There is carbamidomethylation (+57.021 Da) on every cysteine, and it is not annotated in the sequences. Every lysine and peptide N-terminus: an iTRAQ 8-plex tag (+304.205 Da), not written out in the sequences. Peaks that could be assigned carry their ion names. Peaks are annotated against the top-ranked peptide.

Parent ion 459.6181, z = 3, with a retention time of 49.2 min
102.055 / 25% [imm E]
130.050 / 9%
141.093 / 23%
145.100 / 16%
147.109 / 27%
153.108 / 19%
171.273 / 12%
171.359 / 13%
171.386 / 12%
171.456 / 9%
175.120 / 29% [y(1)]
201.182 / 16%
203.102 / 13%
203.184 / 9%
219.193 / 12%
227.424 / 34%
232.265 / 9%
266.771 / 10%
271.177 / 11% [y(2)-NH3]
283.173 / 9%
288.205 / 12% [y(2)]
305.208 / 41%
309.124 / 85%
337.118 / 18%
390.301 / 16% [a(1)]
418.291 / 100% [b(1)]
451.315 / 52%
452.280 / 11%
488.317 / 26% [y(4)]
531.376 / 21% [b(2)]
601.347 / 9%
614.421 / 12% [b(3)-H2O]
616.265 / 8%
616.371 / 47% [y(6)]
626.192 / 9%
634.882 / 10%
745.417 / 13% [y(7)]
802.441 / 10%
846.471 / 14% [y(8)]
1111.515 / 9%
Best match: IITEGASILR (prob. 99%)
PTMs: only the fixed ones; Elemental formula: C54[13C]7H109N16[15N]O18; Calculated monoisotopic mass: 1375.8342 Da; Error: -1.2 ppm; Explained intensity: 39%; Bond coverage: 7 of 9; Taxon: Capra hircus; Order not fixed by the main ion series: G5-A6, S7-I8

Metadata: The sample derives from Capra hircus. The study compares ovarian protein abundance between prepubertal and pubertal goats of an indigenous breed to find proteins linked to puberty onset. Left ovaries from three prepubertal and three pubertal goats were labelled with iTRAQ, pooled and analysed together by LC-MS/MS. Experimental condition: strain: Anhui white goat; material: ovary; itraq mix: prepubertal and pubertal ovaries. The protease here was trypsin. Spectra from Q Exactive HF.